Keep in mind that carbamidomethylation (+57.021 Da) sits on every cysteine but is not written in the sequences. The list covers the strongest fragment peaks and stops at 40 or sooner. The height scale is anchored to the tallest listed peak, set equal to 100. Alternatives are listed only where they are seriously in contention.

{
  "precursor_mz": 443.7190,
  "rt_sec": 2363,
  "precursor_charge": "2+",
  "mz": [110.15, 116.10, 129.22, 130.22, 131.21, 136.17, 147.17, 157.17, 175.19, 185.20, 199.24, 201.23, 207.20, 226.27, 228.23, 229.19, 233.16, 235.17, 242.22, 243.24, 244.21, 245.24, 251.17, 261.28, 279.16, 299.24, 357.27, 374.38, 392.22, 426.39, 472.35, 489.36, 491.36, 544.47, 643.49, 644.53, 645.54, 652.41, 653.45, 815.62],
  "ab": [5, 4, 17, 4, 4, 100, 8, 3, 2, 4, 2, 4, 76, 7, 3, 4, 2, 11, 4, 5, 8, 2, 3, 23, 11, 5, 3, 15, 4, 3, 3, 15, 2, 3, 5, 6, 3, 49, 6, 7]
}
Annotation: y1 (147.17); y2 (261.28); y3 (374.38); y4 (489.36); y5 (652.41); y6 (815.62); b2 (235.17); y1-H2O (129.22); y2-H2O (243.24); y2-NH3 (244.21); y3-NH3 (357.27); y4-NH3 (472.35); a2 (207.20); Imm-Y (136.17); y5 isotope (653.45)
Assignment: AYYDLNK
Confidence: 0.99
Mods: none | Molecular formula: C41H59N9O13 | Precursor error: +0.2 ppm | Bonds covered: 6 of 6 | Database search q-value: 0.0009 | Protein's organism: Deinococcus radiodurans | Measured neutral mass: 885.423 Da | Residues the ladder does not order: none

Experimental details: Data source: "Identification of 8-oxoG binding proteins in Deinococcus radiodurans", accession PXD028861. Biological source: Deinococcus radiodurans R1 = ATCC 13939 = DSM 20539. Sample conditions: strain: R1 (ATCC 13939); material: whole-cell lysate; genotype: wild type; treatment: 8-oxoG-modified RNA bait; medium: TGY; time: harvested at OD600 0.8; extract: RNA affinity pull-down eluate. Cleavage enzyme: trypsin. Fragmentation type: HCD. Fragment masses are of low resolution, good to about 0.5 m/z.